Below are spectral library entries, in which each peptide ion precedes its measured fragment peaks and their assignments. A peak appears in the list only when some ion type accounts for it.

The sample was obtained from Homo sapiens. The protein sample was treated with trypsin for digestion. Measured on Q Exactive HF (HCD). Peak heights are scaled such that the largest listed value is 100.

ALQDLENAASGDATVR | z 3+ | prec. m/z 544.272
101.072 23 Imm-Q
102.056 21 Imm-E
157.134 46 a(2)
158.093 15 y(1)-NH3
175.120 54 y(1)
185.130 23 b(2)
244.094 17 GDA internal
375.236 11 y(3)
428.213 10 b(4)
446.273 43 y(4)
561.297 16 y(5)
618.324 40 y(6)
705.355 100 y(7)
758.382 14 y(8)-H2O
776.392 31 y(8)
784.389 15 b(7)
855.418 11 b(8)
Certainty: 0.99